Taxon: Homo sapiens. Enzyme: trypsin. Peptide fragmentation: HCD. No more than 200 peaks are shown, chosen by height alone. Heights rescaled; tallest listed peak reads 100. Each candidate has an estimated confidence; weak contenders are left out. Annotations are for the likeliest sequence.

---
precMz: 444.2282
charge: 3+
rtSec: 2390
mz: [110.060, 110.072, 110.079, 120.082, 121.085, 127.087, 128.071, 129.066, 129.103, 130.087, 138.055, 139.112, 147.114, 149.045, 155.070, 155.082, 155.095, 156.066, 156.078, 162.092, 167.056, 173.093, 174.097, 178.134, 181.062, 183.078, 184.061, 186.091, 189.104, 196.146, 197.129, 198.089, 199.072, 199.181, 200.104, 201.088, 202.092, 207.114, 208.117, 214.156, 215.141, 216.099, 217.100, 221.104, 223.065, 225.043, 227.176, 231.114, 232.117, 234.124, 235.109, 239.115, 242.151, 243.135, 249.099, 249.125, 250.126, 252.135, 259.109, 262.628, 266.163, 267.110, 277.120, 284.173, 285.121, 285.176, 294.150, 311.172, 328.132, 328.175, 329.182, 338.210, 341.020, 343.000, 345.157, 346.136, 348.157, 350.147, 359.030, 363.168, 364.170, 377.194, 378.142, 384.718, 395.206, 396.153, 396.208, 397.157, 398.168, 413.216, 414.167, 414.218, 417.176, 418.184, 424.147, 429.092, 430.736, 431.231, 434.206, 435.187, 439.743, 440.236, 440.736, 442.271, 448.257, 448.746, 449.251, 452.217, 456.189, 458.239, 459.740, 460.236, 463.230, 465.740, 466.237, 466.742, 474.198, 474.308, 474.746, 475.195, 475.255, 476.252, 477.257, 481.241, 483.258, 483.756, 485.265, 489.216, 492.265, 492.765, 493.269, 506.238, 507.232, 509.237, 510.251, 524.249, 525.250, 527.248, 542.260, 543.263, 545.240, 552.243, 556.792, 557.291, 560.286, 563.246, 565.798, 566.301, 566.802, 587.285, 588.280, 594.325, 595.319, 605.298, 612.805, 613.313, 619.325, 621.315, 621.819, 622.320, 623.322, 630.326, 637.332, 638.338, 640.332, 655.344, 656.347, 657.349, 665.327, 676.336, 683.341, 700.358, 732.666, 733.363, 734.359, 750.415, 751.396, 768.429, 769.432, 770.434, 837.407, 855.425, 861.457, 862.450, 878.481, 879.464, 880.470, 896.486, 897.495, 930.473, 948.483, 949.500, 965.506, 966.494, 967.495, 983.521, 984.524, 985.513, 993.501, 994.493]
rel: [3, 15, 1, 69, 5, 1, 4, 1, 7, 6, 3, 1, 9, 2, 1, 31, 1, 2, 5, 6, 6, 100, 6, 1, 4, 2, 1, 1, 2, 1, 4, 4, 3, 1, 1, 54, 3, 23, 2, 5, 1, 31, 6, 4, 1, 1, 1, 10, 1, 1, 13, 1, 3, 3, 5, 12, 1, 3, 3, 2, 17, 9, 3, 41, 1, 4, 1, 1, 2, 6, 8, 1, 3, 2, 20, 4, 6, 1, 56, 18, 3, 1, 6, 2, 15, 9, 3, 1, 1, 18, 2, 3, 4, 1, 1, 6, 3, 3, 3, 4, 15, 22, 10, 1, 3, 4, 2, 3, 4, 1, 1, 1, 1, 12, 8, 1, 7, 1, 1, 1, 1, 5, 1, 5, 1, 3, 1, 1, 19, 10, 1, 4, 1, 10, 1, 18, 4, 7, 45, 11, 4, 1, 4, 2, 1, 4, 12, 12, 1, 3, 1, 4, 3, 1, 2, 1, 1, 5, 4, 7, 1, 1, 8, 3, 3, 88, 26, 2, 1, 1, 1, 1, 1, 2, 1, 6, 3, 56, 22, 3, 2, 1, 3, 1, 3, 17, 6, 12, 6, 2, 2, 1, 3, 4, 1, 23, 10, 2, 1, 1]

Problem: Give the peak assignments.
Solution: y1 +K 147.114; y2 +H 284.173; y3 +E 413.216; y3++ 207.114; y4 +E 542.260; y5 +L 655.344; y5++ 328.175; y6 +I 768.429; y6++ 384.718; y7 +Q 896.486; y7++ 448.746; y8 +S 983.521; y8++ 492.265; y9++ +F 565.798; y10++ +Q[+0.9840] 630.326; b2 +AQ[+0.9840] 201.088; b3 +F 348.157; b4 +S 435.187; b5 +Q 563.246; b6 +I 676.336; y1-H2O 129.103; y1-NH3 130.087; y2-H2O 266.163; y3-H2O 395.206; y4-H2O 524.249; y4-H2O++ 262.628; y5-H2O 637.332; y6-H2O 750.415; y6-NH3 751.396; y7-H2O 878.481; y7-NH3 879.464; y7-H2O++ 439.743; y7-NH3++ 440.236; y8-H2O 965.506; y8-NH3 966.494; y8-H2O++ 483.258; y8-NH3++ 483.756; y9-H2O++ 556.792; y10-H2O++ 621.315; b2-H2O 183.078; b2-NH3 184.061; b4-H2O 417.176; b5-H2O 545.240; a2 173.093; internal SQ-H2O 198.089; internal IL-CO 199.181; internal QI-CO 214.156; internal LE-CO 215.141; internal SQ 216.099; internal FS-H2O 217.100; internal IL 227.176; internal FS 235.109; internal EH-CO 239.115; internal QI 242.151; internal LE 243.135; internal EH-H2O 249.099; internal Q[+0.9840]F-CO 249.125; internal EH 267.110; internal Q[+0.9840]F 277.120; internal SQI-H2O 311.172; internal SQI 329.182; internal FSQ-H2O 345.157; internal FSQ 363.168; internal EEH-H2O 378.142; internal EEH 396.153; internal SQIL 442.271; internal FSQI 476.252; internal ILEE 485.265; internal LEEH 509.237; immonium H 110.072; immonium F 120.082; immonium F M+1 121.085; a2 M+1 174.097; b2 M+1 202.092; internal Q[+0.9840]F-CO M+1 250.126; y2 M+1 285.176; internal FSQ M+1 364.170; y3-H2O M+1 396.208; internal EEH M+1 397.157; y3 M+1 414.218; y7-NH3++ M+1 440.736; y7++ M+1 449.251; internal FSQI M+1 477.257; y8++ M+1 492.765; y8++ M+2 493.269; y4-H2O M+1 525.250; y4 M+1 543.263; y9-H2O++ M+1 557.291; y9++ M+1 566.301; y9++ M+2 566.802; y10-H2O++ M+1 621.819; y5-H2O M+1 638.338; y5 M+1 656.347; y5 M+2 657.349; y6 M+1 769.432; y6 M+2 770.434; y7-NH3 M+1 880.470; y7 M+1 897.495; y8-NH3 M+1 967.495; y8 M+1 984.524

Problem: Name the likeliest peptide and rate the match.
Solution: AQ[+0.9840]FSQILEEHK - 99%